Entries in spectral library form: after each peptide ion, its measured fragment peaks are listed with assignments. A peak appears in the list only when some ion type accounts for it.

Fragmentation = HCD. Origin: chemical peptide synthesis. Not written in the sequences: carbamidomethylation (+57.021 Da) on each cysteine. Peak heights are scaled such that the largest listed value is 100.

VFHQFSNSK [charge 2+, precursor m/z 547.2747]
110.071 / 100 "imm H", 120.081 / 55 "imm F", 129.102 / 36 "y1-H2O", 130.086 / 18 "y1-NH3", 147.113 / 24 "y1",
202.082 / 7 "internal SN", 216.134 / 13 "y2-H2O", 219.149 / 41 "a2", 234.145 / 32 "y2", 257.139 / 13 "internal FH-CO",
266.124 / 42 "internal HQ", 285.134 / 37 "internal FH", 331.164 / 6 "y3-NH3", 348.187 / 14 "y3", 366.193 / 15 "b3-H2O",
384.203 / 40 "b3", 413.193 / 24 "internal FHQ", 415.204 / 8 "y7-H2O(2+)", 415.694 / 9 "y7-NH3(2+)", 418.192 / 7 "y4-NH3",
424.206 / 98 "y7(2+)", 435.220 / 29 "y4", 497.739 / 18 "y8(2+)", 512.261 / 12 "b4", 564.273 / 7 "y5-H2O",
582.288 / 60 "y5", 692.336 / 22 "y6-H2O", 693.321 / 44 "y6-NH3", 710.346 / 49 "y6", 847.404 / 32 "y7"
ID confidence: confident, 99%

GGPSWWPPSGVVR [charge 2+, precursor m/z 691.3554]
175.119 / 4 "y1", 356.215 / 5 "y7(2+)", 457.221 / 8 "a5", 467.203 / 15 "b5-H2O", 485.219 / 5 "b5",
614.361 / 8 "y6", 653.293 / 4 "b6-H2O", 711.412 / 100 "y7", 897.496 / 28 "y8", 1083.568 / 9 "y9",
1170.599 / 6 "y10"
ID confidence: confident, 99%

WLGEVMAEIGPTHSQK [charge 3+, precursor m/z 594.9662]
110.071 / 9 "imm H", 147.113 / 8 "y1", 159.092 / 77 "imm W", 187.071 / 25 "internal GE", 201.087 / 12 "internal AE",
203.085 / 9 "internal MA", 231.117 / 8 "internal VM", 258.145 / 9 "y2-NH3", 272.176 / 82 "a2", 286.140 / 38 "internal GEV",
300.155 / 15 "internal LGE", 332.128 / 17 "internal MAE", 362.203 / 19 "y3", 377.695 / 11 "y7(2+)", 393.189 / 9 "internal GPTH",
481.253 / 9 "y4-H2O", 499.262 / 26 "y4", 600.310 / 13 "y5", 697.363 / 39 "y6", 736.374 / 13 "y7-H2O",
754.384 / 100 "y7", 867.469 / 39 "y8", 978.499 / 9 "y9-H2O", 996.512 / 20 "y9", 1067.549 / 35 "y10",
1198.589 / 17 "y11"
ID confidence: confident, 99%

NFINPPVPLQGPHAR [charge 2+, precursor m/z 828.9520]
169.134 / 2 "internal PV-CO", 175.118 / 2 "y1", 197.128 / 3 "internal PV", 228.134 / 3 "internal IN", 234.123 / 13 "a2",
262.119 / 26 "b2", 294.181 / 5 "internal PPV", 347.207 / 2 "a3", 375.203 / 25 "b3", 438.247 / 4 "y8(2+)",
489.245 / 9 "b4", 536.307 / 2 "y10(2+)", 537.286 / 4 "y5", 569.272 / 4 "b5-NH3", 584.833 / 100 "y11(2+)",
586.293 / 2 "b5", 641.853 / 14 "y12(2+)", 698.396 / 3 "y13(2+)", 782.418 / 4 "b7", 820.446 / 9 "p-NH3(2+)",
875.484 / 29 "y8", 1071.602 / 20 "y10", 1168.658 / 69 "y11", 1282.702 / 25 "y12"
ID confidence: confident, 99%

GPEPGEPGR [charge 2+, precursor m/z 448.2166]
127.087 / 20 "a2", 155.082 / 35 "b2", 187.071 / 4 "internal GE", 209.092 / 1 "internal PE-H2O", 227.103 / 3 "internal PE",
256.129 / 10 "a3", 266.114 / 2 "b3-H2O", 284.124 / 30 "b3", 306.659 / 24 "y6(2+)", 312.166 / 1 "y3-NH3",
329.193 / 18 "y3", 419.706 / 2 "y8(2+)", 439.211 / 2 "p-H2O(2+)", 458.236 / 1 "y4", 515.257 / 7 "y5",
567.241 / 2 "b6", 595.286 / 1 "y6-NH3", 612.310 / 100 "y6", 723.343 / 4 "y7-H2O", 741.353 / 9 "y7"
ID confidence: confident, 99%

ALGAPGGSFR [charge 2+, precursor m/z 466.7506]
120.081 / 2 "imm F", 157.134 / 67 "a2", 158.092 / 3 "y1-NH3", 171.113 / 5 "internal LG", 175.119 / 12 "y1",
185.128 / 45 "b2", 212.103 / 4 "internal PGG", 224.139 / 2 "b3-H2O", 242.150 / 80 "b3", 285.192 / 9 "a4",
299.135 / 7 "internal PGGS", 305.160 / 4 "y2-NH3", 310.661 / 30 "y6(2+)", 313.187 / 3 "b4", 322.188 / 2 "y2",
446.203 / 3 "internal PGGSF", 449.214 / 2 "y4-NH3", 506.236 / 3 "y5-NH3", 523.262 / 29 "y5", 602.305 / 4 "y6-H2O",
603.289 / 15 "y6-NH3", 620.315 / 100 "y6", 691.352 / 4 "y7", 731.350 / 2 "y8-NH3", 748.373 / 48 "y8"
ID confidence: confident, 99%